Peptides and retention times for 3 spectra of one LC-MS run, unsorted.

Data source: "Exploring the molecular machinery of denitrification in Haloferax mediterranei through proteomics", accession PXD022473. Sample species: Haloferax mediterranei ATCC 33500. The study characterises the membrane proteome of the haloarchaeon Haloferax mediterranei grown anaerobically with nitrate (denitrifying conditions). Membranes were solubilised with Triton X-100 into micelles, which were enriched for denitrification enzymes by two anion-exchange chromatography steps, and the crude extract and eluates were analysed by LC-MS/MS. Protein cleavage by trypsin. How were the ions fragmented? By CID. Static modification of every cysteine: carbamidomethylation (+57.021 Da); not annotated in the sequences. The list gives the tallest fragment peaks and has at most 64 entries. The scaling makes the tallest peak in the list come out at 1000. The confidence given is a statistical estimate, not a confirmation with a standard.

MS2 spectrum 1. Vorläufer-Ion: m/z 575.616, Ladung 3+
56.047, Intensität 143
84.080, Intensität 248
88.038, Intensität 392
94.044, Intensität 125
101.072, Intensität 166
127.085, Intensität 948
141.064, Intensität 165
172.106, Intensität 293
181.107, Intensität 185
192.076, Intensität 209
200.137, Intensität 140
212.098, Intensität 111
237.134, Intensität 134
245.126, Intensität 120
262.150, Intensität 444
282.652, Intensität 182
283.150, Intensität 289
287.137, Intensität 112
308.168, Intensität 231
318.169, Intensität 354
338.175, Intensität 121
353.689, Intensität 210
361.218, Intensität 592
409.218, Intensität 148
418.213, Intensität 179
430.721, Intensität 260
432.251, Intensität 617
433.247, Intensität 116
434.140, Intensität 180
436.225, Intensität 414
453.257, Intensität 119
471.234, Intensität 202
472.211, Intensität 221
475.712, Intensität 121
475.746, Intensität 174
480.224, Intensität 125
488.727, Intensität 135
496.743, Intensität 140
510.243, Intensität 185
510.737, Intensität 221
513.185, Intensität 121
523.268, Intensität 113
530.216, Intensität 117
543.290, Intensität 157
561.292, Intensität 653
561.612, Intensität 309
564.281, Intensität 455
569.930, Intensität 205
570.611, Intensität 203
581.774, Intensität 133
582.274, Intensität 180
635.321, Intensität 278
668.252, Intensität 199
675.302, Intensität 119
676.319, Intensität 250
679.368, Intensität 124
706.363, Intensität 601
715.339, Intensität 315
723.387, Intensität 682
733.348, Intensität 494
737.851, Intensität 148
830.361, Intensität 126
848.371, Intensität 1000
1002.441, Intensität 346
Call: AHVQQAAK[+43.0058]DGDEAVSR
Confidence in the match: 0.90
Close rivals: none found
Peak identities: y2 (262.150), y3 (361.218), y4 (432.251), y5 (561.292), y6 (676.319), y7 (733.348), y8 (848.371), y9^2 (510.243), b3 (308.168), b4 (436.225), b5 (564.281), b5^2 (282.652), b6 (635.321), b6^2 (318.169), b7 (706.363), b7^2 (353.689), b9^2 (496.743), y2-17 (245.126), y3-18^2 (172.106), y5-18 (543.290), y7-18 (715.339), y8-18 (830.361), y9-17 (1002.441), b4-18 (418.213), b8-17^2 (430.721), a2 (181.107), precursor-17^3 (569.930), int. HV (237.134), D immonium (88.038)
RT (min): 20.1

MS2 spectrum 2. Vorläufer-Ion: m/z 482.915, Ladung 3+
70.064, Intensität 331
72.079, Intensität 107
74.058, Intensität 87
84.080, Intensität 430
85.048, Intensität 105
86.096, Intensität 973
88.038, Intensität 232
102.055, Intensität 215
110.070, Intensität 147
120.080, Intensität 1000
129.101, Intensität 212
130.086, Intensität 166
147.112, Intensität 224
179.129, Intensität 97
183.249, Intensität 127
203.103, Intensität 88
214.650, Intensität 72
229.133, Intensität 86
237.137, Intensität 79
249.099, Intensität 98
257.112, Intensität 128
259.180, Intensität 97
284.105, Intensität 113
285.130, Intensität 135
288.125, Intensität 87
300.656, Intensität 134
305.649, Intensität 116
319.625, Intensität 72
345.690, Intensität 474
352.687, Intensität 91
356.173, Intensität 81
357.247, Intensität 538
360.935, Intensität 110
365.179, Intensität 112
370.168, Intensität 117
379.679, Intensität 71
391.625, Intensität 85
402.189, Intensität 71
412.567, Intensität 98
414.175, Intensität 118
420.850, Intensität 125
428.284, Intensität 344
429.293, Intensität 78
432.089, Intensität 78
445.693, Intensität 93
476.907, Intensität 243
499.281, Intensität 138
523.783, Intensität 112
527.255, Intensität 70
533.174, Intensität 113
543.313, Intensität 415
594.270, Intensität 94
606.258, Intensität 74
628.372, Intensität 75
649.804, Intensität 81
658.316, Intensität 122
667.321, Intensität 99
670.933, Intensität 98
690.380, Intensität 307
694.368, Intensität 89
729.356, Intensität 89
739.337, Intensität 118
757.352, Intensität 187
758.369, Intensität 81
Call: LFHETQ[+0.9840]FDAPLK
Confidence in the match: 0.95
Close rivals: none found
Peak identities: y1 (147.112), y3 (357.247), y3^2 (179.129), y4 (428.284), y4^2 (214.650), y5 (543.313), y6 (690.380), y6^2 (345.690), y11^2 (667.321), b4 (527.255), b6 (757.352), b10^2 (594.270), y1-18 (129.101), y1-17 (130.086), y11-18^2 (658.316), b5-18^2 (305.649), b6-18 (739.337), b6-18^2 (370.168), a6 (729.356), precursor-18^3 (476.907), int. FHE (414.175), P immonium (70.064), T immonium (74.058), K-17 immonium (84.080), L/I immonium (86.096), D immonium (88.038), E immonium (102.055), H immonium (110.070), F immonium (120.080)
RT (min): 59.3

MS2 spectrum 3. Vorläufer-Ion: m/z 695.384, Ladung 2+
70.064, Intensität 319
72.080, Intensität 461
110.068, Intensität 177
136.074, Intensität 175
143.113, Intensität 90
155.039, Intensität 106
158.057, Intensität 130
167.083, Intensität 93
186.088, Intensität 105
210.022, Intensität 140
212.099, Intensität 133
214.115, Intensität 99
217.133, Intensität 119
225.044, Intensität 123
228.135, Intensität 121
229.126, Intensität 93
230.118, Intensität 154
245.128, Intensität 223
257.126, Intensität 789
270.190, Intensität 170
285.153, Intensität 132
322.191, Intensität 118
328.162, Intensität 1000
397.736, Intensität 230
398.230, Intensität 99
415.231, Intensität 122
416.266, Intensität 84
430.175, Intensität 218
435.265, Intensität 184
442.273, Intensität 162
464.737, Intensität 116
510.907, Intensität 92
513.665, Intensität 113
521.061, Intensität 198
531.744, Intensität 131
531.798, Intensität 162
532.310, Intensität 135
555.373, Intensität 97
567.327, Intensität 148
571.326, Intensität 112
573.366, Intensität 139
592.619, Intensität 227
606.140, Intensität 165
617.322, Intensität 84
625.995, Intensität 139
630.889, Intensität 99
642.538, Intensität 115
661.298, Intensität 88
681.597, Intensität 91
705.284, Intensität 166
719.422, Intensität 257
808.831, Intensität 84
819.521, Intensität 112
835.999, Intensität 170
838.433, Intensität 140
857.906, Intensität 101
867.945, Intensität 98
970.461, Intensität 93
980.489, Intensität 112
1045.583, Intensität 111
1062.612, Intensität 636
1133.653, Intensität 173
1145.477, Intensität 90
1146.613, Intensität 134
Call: [+43.0058]-NVAPFVGNLIFR
Confidence in the match: 0.90
Close rivals: none found
Peak identities: y2 (322.191), y3 (435.265), y6 (719.422), y9 (1062.612), y10 (1133.653), y10^2 (567.327), b1 (158.057), b2 (257.126), b3 (328.162), y9-17 (1045.583), a2 (229.126), int. PF-28 (217.133), int. NL (228.135), int. PF (245.128), P immonium (70.064), V immonium (72.080)
RT (min): 110.3